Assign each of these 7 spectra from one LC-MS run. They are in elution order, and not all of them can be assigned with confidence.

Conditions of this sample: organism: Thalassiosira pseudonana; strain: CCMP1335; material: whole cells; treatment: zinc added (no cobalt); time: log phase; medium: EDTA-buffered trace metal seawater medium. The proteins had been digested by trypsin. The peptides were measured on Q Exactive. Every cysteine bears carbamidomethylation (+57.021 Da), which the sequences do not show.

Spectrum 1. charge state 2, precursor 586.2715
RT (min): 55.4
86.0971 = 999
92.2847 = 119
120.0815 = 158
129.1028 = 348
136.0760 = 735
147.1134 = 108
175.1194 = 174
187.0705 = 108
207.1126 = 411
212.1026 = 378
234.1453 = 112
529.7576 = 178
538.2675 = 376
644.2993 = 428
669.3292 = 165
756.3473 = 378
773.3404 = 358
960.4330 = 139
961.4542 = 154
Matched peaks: [(136.0760, "Y immonium"), (756.3473, "y(8)"), (212.1026, "b(2)"), (129.1028, "y(1)-H2O"), (669.3292, "y(7)"), (120.0815, "F immonium"), (960.4330, "y(10)"), (234.1453, "y(2)"), (147.1134, "y(1)")]
Possible peptides:
* NPGFSGGSYASK (0.90)

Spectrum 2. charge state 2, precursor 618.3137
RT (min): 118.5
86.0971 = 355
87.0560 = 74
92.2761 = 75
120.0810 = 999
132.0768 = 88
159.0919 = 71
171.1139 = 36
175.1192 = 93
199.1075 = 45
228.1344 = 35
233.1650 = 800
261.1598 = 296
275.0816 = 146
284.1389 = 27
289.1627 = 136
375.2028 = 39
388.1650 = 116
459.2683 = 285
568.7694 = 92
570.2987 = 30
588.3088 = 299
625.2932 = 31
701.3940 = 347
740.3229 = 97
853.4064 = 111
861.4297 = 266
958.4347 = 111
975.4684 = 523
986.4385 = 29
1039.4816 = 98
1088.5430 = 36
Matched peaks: [(120.0810, "F immonium"), (233.1650, "a(2)"), (975.4684, "y(8)"), (86.0971, "L/I immonium"), (701.3940, "y(6)"), (588.3088, "y(5)"), (261.1598, "b(2)"), (459.2683, "y(4)"), (861.4297, "y(7)"), (275.0816, "NC internal"), (289.1627, "y(2)"), (388.1650, "LNC internal"), (958.4347, "y(8)-NH3"), (175.1192, "y(1)"), (87.0560, "N immonium"), (375.2028, "b(3)"), (1088.5430, "y(9)"), (171.1139, "GI internal"), (228.1344, "LN internal"), (570.2987, "y(5)-H2O")]
Possible peptides:
* FLNCLEGINR (0.99)
Looks chimeric with: TPWLDYASER (2+), giving b(2) 199.1075, y(5) 625.2932, y(6) 740.3229, y(7) 853.4064, y(8) 1039.4816

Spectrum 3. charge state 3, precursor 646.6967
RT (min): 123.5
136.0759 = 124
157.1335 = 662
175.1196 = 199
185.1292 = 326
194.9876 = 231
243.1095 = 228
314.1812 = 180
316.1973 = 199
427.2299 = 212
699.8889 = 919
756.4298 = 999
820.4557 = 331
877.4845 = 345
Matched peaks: [(756.4298, "y(14) 2+"), (699.8889, "y(13) 2+"), (157.1335, "a(2)"), (877.4845, "y(16) 2+"), (820.4557, "y(15) 2+"), (185.1292, "b(2)"), (243.1095, "NQ internal"), (427.2299, "b(4)"), (175.1196, "y(1)"), (314.1812, "y(6)-NH3 2+")]
Possible peptides:
* ALNQLAEEGVIRPVSVSR (0.90)

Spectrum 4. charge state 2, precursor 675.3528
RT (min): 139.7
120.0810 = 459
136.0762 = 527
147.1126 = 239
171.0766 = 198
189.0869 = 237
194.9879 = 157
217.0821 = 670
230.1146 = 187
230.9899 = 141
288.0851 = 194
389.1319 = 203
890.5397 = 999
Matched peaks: [(890.5397, "y(8)"), (217.0821, "b(2)"), (136.0762, "Y immonium"), (147.1126, "y(1)"), (189.0869, "a(2)"), (389.1319, "b(4)"), (288.0851, "DGD internal")]
Possible peptides:
* TDGDAPYLGSILK (0.90)

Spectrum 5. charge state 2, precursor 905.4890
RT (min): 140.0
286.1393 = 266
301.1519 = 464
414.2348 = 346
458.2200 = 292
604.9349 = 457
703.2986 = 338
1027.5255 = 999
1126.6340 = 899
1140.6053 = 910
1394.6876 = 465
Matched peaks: [(1027.5255, "y(10)"), (1140.6053, "y(11)"), (458.2200, "b(5)"), (286.1393, "b(3)")]
Possible peptides:
* GEVATLVLADNSPPLTGR (0.60)

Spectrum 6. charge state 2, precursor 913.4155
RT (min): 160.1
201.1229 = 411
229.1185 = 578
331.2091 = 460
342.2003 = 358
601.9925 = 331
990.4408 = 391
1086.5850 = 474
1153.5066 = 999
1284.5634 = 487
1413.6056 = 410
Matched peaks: [(1153.5066, "y(10)"), (229.1185, "b(2)"), (1284.5634, "y(11)"), (331.2091, "y(3)"), (201.1229, "a(2)"), (1413.6056, "y(12)"), (990.4408, "y(9)"), (342.2003, "b(3)")]
Possible peptides:
* DILAEMYDQETADGVR (0.90)

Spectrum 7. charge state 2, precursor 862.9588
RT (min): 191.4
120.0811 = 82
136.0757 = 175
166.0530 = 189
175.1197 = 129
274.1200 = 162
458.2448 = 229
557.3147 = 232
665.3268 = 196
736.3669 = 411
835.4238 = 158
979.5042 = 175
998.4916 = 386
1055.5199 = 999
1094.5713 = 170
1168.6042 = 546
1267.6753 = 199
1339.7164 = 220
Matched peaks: [(1055.5199, "y(9)"), (1168.6042, "y(10)"), (736.3669, "y(6)"), (998.4916, "y(8)"), (557.3147, "b(6)"), (458.2448, "b(5)"), (1267.6753, "y(11)"), (665.3268, "y(5)"), (136.0757, "Y immonium"), (274.1200, "b(3)"), (175.1197, "y(1)")]
Possible peptides:
* AAMLAVLGYVAPETYR (0.99)